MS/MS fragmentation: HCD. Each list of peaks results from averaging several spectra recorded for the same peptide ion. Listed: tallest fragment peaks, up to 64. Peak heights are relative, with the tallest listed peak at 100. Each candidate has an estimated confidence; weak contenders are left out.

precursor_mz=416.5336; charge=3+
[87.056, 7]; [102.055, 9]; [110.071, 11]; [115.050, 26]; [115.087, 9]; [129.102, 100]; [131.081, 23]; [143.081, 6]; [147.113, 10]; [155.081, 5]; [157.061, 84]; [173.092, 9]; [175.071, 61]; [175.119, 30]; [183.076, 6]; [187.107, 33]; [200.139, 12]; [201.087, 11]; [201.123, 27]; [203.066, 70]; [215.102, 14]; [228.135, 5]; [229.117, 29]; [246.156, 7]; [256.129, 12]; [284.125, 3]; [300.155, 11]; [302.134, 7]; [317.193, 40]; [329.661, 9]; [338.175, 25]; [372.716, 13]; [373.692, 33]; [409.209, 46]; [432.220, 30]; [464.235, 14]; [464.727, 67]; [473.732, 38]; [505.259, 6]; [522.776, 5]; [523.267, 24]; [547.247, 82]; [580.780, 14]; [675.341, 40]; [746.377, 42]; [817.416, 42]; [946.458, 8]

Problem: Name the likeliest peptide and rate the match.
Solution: SDVQ[Deamidated]AAKDDAAR
Confidence: very strong, 99%
Other candidates: -

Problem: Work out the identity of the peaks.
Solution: y5 at 547.25, b2 at 203.07, y9-H2O(2+) at 464.73, a2 at 175.07, y8(2+) at 409.21, y7 at 746.38, y8 at 817.42, y6 at 675.34, y3 at 317.19, y9(2+) at 473.73, y7(2+) at 373.69, int(DV-CO) at 187.11, y4 at 432.22, y1 at 175.12, int(VQ[Deamidated]) at 229.12, int(VQ[Deamidated]-CO) at 201.12, y6(2+) at 338.18, y10(2+) at 523.27, y11(2+) at 580.78, int(DV) at 215.10, int(AK) at 200.14, int(VQ[Deamidated]A) at 300.16, int(Q[Deamidated]A) at 201.09, int(Q[Deamidated]A-CO) at 173.09, int(AA-CO) at 115.09, y6-NH3(2+) at 329.66, y9 at 946.46, b3 at 302.13, y2 at 246.16, int(AA) at 143.08, b3-H2O at 284.13